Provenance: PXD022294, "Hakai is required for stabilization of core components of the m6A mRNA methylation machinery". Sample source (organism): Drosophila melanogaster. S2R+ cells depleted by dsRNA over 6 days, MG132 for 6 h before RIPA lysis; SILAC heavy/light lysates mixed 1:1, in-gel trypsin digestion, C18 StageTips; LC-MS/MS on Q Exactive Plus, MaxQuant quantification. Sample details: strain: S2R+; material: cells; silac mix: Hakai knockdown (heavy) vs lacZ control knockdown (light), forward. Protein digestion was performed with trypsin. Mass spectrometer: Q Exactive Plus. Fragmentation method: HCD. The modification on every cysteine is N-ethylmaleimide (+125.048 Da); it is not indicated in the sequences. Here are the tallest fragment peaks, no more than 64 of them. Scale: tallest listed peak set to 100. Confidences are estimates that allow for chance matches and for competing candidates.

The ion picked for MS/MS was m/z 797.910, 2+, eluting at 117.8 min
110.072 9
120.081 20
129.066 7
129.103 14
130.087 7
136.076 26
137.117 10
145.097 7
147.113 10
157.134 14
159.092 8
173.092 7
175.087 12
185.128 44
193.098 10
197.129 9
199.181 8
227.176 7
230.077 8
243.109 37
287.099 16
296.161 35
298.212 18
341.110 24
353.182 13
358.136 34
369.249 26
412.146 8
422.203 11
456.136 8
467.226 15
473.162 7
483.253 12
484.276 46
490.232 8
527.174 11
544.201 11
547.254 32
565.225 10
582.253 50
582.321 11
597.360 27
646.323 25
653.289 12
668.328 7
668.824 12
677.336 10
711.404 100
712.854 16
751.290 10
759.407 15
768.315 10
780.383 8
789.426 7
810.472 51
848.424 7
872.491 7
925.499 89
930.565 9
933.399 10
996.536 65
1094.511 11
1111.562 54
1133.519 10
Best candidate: QIAGNDADVNLDALR[Label:13C(6)15N(4)], probability 99%
Modifications: a heavy SILAC label on R15
Chemical formula: C59[13C]6H109N17[15N]4O25
Calculated monoisotopic mass: 1593.7986 Da
Explained intensity: 64%
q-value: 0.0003
Stretches of unproven order: Q1-I2, A3-N5
Explained peaks:
m/z 185.128: y1
m/z 298.212: y2
m/z 369.249: y3
m/z 484.276: y4
m/z 597.360: y5
m/z 711.404: y6
m/z 810.472: y7
m/z 925.499: y8
m/z 996.536: y9
m/z 1111.562: y10
m/z 677.336: y13²⁺
m/z 668.328: y13-H2O²⁺
m/z 668.824: y13-NH3²⁺
m/z 296.161: b3-NH3
m/z 353.182: b4-NH3
m/z 467.226: b5-NH3
m/z 582.253: b6-NH3
m/z 653.289: b7-NH3
m/z 768.315: b8-NH3
m/z 1094.511: b11-NH3
m/z 129.066: internal AG
m/z 230.077: internal ND
m/z 243.109: internal AGN
m/z 287.099: internal GND
m/z 358.136: internal AGND